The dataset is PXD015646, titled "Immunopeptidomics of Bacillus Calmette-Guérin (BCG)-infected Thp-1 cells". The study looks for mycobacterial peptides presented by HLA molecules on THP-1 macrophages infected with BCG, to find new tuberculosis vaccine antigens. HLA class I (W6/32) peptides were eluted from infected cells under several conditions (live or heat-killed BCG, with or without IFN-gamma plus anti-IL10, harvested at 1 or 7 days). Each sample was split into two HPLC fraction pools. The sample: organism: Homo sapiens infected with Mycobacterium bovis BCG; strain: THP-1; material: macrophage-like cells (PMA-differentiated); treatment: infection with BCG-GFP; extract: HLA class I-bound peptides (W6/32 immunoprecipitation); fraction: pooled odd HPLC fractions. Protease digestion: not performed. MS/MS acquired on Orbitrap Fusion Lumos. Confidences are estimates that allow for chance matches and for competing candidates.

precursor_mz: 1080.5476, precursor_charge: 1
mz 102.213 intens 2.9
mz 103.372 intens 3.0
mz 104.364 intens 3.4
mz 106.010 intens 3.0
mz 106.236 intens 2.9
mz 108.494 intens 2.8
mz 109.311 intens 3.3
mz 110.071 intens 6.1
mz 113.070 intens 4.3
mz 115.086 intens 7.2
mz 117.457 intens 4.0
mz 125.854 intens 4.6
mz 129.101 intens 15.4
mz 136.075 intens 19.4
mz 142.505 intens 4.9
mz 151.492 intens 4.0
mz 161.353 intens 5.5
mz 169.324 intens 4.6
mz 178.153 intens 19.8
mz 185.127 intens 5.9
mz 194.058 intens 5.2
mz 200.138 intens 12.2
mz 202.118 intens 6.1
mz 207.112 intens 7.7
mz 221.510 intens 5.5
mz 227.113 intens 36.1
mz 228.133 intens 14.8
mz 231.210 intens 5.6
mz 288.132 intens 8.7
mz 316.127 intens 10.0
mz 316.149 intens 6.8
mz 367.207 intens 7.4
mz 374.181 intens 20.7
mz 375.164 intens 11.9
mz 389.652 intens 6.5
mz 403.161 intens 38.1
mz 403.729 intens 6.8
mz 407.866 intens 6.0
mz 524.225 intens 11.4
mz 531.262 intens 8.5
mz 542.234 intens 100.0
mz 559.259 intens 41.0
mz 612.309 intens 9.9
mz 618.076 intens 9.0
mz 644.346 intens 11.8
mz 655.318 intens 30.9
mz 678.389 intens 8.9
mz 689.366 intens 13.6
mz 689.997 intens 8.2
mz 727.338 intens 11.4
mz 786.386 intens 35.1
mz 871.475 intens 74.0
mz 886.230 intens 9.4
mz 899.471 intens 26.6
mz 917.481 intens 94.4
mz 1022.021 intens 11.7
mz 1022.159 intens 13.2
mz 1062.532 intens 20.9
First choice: (-17.03)-QGFSRINIY
Confidence: 98%
Other possibilities: none close
Modifications: cyclisation to pyroglutamate on the N-terminus | Elemental formula: C50H73N13O14 | Calculated mass: 1079.5400 Da | Precursor mass error: +0.3 ppm | Matched intensity: 49% | Cleavages seen: 5 of 8 | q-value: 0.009 | From protein: Ena/VASP-like protein (EVL, Q9UI08) | Position in protein: 31-39 | Residues the ladder does not order: Q1-F3, I6-N7
Peak labels:
mz 102.213 intens 2.9 <n/a>
mz 103.372 intens 3.0 <n/a>
mz 104.364 intens 3.4 <n/a>
mz 106.010 intens 3.0 <n/a>
mz 106.236 intens 2.9 <n/a>
mz 108.494 intens 2.8 <n/a>
mz 109.311 intens 3.3 <n/a>
mz 110.071 intens 6.1 <n/a>
mz 113.070 intens 4.3 <n/a>
mz 115.086 intens 7.2 <n/a>
mz 117.457 intens 4.0 <n/a>
mz 125.854 intens 4.6 <n/a>
mz 129.101 intens 15.4 <n/a>
mz 136.075 intens 19.4 <immonium Y>
mz 142.505 intens 4.9 <n/a>
mz 151.492 intens 4.0 <n/a>
mz 161.353 intens 5.5 <n/a>
mz 169.324 intens 4.6 <n/a>
mz 178.153 intens 19.8 <n/a>
mz 185.127 intens 5.9 <n/a>
mz 194.058 intens 5.2 <n/a>
mz 200.138 intens 12.2 <n/a>
mz 202.118 intens 6.1 <n/a>
mz 207.112 intens 7.7 <n/a>
mz 221.510 intens 5.5 <n/a>
mz 227.113 intens 36.1 <n/a>
mz 228.133 intens 14.8 <n/a>
mz 231.210 intens 5.6 <n/a>
mz 288.132 intens 8.7 <a3+>
mz 316.127 intens 10.0 <b3+>
mz 316.149 intens 6.8 <n/a>
mz 367.207 intens 7.4 <n/a>
mz 374.181 intens 20.7 <n/a>
mz 375.164 intens 11.9 <a4+>
mz 389.652 intens 6.5 <n/a>
mz 403.161 intens 38.1 <b4+>
mz 403.729 intens 6.8 <n/a>
mz 407.866 intens 6.0 <n/a>
mz 524.225 intens 11.4 <n/a>
mz 531.262 intens 8.5 <a5+>
mz 542.234 intens 100.0 <b5-NH3+>
mz 559.259 intens 41.0 <b5+>
mz 612.309 intens 9.9 <n/a>
mz 618.076 intens 9.0 <n/a>
mz 644.346 intens 11.8 <n/a>
mz 655.318 intens 30.9 <b6-NH3+>
mz 678.389 intens 8.9 <y5+>
mz 689.366 intens 13.6 <n/a>
mz 689.997 intens 8.2 <n/a>
mz 727.338 intens 11.4 <n/a>
mz 786.386 intens 35.1 <b7+>
mz 871.475 intens 74.0 <a8+>
mz 886.230 intens 9.4 <n/a>
mz 899.471 intens 26.6 <b8+>
mz 917.481 intens 94.4 <n/a>
mz 1022.021 intens 11.7 <n/a>
mz 1022.159 intens 13.2 <n/a>
mz 1062.532 intens 20.9 <p-H2O+>